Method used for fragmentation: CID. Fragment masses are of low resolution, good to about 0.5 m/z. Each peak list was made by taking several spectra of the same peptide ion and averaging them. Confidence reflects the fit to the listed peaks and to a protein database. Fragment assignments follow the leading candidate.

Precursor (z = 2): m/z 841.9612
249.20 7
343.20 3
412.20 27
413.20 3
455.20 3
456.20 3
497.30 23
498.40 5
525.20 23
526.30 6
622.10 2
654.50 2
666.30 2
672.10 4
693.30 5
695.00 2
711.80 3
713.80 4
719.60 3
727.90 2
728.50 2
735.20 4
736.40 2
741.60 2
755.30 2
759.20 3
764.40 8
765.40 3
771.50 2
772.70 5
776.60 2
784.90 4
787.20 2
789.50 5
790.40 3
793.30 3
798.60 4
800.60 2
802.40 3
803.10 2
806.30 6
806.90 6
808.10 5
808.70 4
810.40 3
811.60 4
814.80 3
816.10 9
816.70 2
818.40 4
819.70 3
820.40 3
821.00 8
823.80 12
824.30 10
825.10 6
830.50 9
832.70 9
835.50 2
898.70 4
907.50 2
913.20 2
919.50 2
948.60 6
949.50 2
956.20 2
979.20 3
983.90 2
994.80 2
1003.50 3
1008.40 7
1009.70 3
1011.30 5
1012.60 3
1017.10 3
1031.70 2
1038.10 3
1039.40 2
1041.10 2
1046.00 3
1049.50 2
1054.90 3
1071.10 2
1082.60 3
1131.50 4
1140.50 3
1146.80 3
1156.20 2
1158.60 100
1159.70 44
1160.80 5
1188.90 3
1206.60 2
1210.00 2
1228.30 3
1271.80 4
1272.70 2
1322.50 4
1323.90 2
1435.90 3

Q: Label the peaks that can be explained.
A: 343.20 y3 +PVK | 456.20 y4 +L | 948.60 y8 | 1158.60 y10 +PI | 1271.80 y11 +I | 249.20 b2 +Q[Gln->pyro-Glu]H | 412.20 b3 +Y | 525.20 b4 +I | 1140.50 b9 | 818.40 y7-17 | 830.50 b7-18 | 497.30 a4 | 832.70 prec-18^2 | 413.20 b3 M+1 | 949.50 y8 M+1 | 1159.70 y10 M+1 | 1272.70 y11 M+1

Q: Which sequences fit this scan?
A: {"Q[Gln->pyro-Glu]HYIPILYESLPVK": "near certain, 99%"}

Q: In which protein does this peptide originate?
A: Replication factor C subunit 1 (rfc1, O60182), residues 770 to 783.

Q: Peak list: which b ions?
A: b2, b3, b4 and b9.

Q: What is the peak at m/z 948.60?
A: m/z 948.60 is identified as y8, representing the last 8 residues (LYESLPVK), charge 1+.